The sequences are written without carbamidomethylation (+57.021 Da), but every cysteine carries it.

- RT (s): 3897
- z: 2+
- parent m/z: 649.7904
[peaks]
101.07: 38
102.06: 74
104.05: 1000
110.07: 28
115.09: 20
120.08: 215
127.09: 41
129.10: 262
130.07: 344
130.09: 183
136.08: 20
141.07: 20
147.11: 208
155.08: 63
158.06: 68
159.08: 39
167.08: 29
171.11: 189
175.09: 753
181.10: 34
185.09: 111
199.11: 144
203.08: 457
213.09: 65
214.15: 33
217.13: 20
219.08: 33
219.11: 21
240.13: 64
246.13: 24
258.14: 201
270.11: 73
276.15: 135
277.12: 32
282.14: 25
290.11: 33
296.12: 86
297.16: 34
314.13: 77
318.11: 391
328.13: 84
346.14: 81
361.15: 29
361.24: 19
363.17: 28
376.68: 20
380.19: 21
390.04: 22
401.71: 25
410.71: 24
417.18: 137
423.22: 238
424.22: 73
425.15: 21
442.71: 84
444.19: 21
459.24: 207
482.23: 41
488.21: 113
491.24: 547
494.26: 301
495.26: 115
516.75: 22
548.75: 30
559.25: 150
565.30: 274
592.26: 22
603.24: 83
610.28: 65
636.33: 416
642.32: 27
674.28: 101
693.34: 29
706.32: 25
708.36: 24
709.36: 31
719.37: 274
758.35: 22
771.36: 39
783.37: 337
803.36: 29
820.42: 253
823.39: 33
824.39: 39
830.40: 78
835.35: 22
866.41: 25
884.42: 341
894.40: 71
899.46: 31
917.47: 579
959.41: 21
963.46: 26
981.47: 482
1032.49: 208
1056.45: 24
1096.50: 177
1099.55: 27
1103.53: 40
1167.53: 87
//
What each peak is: {"y1 +K": 147.11, "y2 +E": 276.15, "y3 +F": 423.22, "y4 +A": 494.26, "y5 +A": 565.30, "y6 +A": 636.33, "y7 +M[+15.9949]": 783.37, "y8 +T": 884.42, "y8++": 442.71, "y9 +P": 981.47, "y9++": 491.24, "y10 +D": 1096.50, "y10++": 548.75, "y11 +A": 1167.53, "b2 +MA": 203.08, "b3 +D": 318.11, "y1-H2O": 129.10, "y1-NH3": 130.09, "y2-H2O": 258.14, "y7-CH4SO": 719.37, "y8-CH4SO": 820.42, "y8-H2O": 866.41, "y8-CH4SO++": 410.71, "y9-CH4SO": 917.47, "y9-H2O": 963.46, "y9-CH4SO++": 459.24, "y9-H2O++": 482.23, "y10-CH4SO": 1032.49, "y10-CH4SO++": 516.75, "y11-CH4SO": 1103.53, "a2": 175.09, "a3": 290.11, "int(PT-CO)": 171.11, "int(PT-H2O)": 181.10, "int(DP-CO)": 185.09, "int(PT)": 199.11, "int(DP)": 213.09, "int(M[+15.9949]A)": 219.08, "int(AF)": 219.11, "int(FE)": 277.12, "int(DPT-H2O)": 296.12, "int(DPT)": 314.13, "int(PTM[+15.9949]-H2O)": 328.13, "int(PTM[+15.9949])": 346.14, "int(M[+15.9949]AAA)": 361.15, "int(PTM[+15.9949]A)": 417.18, "int(PTM[+15.9949]AA)": 488.21, "int(PTM[+15.9949]AAA)": 559.25, "Imm-E": 102.06, "Imm-M": 104.05, "Imm-F": 120.08}
Match: MADPTM[+15.9949]AAAFEK [confident, 99%]
Modifications: oxidation on M6
Molecular formula: C55H87N13O19S2
Explained intensity: 82%
Precursor neutral mass: 1297.566 Da

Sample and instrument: The specimen is from Mytilus edulis. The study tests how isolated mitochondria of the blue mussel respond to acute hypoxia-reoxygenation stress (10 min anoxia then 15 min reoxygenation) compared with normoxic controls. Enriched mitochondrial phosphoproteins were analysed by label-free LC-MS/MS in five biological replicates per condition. Sample details: material: digestive gland mitochondria; extract: phosphoprotein enrichment; treatment: hypoxia-reoxygenation (10 min anoxia, 15 min reoxygenation). Protease used: trypsin. Data acquired on Q Exactive.